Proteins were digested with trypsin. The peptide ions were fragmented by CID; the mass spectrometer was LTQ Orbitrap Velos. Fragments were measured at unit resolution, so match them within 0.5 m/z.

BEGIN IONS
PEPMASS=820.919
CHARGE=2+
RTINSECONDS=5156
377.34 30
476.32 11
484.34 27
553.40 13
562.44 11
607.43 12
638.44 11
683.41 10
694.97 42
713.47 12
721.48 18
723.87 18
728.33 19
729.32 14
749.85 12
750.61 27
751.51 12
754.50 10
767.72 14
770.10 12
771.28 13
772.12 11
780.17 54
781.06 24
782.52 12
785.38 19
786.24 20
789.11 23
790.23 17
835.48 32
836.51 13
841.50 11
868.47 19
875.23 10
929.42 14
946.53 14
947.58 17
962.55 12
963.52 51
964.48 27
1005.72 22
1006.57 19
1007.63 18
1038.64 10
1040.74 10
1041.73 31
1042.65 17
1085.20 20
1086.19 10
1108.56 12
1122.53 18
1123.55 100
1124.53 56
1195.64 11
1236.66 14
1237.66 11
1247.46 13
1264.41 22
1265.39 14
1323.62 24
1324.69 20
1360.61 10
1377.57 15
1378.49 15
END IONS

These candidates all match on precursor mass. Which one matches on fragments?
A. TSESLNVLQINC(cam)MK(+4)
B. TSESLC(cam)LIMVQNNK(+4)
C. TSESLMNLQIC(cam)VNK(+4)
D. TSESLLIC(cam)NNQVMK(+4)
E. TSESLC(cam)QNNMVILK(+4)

Option E. Matching the b and y ions to the spectrum gives 6 for A, 6 for B, 5 for C, 5 for D and 13 for E.

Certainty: 99%
Labelled peaks:
1123.55 y_9+
1124.53 y_9+ M+1
963.52 y_8+
835.48 y_7+
377.34 y_3+
964.48 y_8+ M+1
1323.62 y_11+
1264.41 b_11+
1324.69 y_11+ M+1
721.48 y_6+
1378.49 b_12+ M+1
1377.57 b_12+
946.53 y_8-NH3+
1265.39 b_11+ M+1
1236.66 y_10+
1247.46 b_11-NH3+
836.51 y_7+ M+1
607.43 y_5+
562.44 y_9++
476.32 y_4+
1237.66 y_10+ M+1
1360.61 b_12-NH3+